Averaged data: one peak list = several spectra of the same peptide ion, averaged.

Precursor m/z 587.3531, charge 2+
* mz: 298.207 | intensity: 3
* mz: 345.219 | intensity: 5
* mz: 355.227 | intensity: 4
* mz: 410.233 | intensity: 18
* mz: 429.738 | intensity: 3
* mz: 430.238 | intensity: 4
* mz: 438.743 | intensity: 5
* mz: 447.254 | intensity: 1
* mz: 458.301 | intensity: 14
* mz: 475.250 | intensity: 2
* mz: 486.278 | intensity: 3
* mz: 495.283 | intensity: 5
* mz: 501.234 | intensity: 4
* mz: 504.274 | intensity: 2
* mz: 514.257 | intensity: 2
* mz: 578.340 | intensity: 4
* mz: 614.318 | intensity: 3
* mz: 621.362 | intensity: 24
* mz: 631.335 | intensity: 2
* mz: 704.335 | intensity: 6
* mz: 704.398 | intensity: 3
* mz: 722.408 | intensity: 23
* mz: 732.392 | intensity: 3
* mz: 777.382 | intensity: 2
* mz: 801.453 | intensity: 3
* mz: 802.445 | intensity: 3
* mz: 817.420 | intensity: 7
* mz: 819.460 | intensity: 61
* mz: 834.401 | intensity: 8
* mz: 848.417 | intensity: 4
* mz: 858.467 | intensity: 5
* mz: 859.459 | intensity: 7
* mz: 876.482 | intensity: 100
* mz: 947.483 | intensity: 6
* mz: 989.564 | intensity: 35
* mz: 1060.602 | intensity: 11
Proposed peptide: LALGPTYLVAR
Estimated confidence: 99%
Mods: none | Chemical formula: C55H92N14O14 | Share of listed intensity explained: 87% | Residues the ladder does not order: V9-R11
Peak identities: 298.207 (b3), 345.219 (y3), 355.227 (b4), 410.233 (y7 2+), 429.738 (y8-H2O 2+), 438.743 (y8 2+), 447.254 (YLVA internal), 458.301 (y4), 475.250 (PTYL internal), 486.278 (y9-H2O 2+), 495.283 (y9 2+), 578.340 (p-H2O 2+), 621.362 (y5), 704.398 (y6-H2O), 722.408 (y6), 801.453 (y7-H2O), 802.445 (y7-H2O isotope), 819.460 (y7), 858.467 (y8-H2O), 859.459 (y8-NH3), 876.482 (y8), 989.564 (y9), 1060.602 (y10)

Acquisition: Source species: Zea mays. The experiment used CID for fragmentation.